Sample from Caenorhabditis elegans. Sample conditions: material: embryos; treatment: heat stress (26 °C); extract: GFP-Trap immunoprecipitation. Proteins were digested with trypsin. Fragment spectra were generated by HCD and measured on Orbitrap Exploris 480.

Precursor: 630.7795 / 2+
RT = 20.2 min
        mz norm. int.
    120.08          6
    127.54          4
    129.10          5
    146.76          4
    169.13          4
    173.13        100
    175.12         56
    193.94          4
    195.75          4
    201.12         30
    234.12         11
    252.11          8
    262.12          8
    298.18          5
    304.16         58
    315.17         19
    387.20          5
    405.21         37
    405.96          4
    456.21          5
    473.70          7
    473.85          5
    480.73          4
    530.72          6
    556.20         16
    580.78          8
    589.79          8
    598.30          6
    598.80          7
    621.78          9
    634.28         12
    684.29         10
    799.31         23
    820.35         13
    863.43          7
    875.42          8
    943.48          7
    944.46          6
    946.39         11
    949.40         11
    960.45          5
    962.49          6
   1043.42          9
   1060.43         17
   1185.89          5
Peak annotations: 175.12 = y1 +R | 304.16 = y2 +E | 405.21 = y3 +T | 556.20 = y4 +C(+47.98) | 684.29 = y5 +K | 799.31 = y6 +D | 946.39 = y7 +F | 473.70 = y7++ | 1060.43 = y8 +N | 530.72 = y8++ | 201.12 = b2 +SI | 315.17 = b3 +N | 387.20 = y3-H2O | 1043.42 = y8-NH3 | 173.13 = a2 | 234.12 = int NF-CO | 262.12 = int NF | 120.08 = immonium F
Proposed peptide: SINFDKC(+47.98)TER 90%
Mods: trioxidation on C7
Theoretical neutral mass: 1259.5452 Da
Error: -0.6 ppm
Measured neutral mass: 1259.544 Da
Order not fixed by the main ion series: S1-I2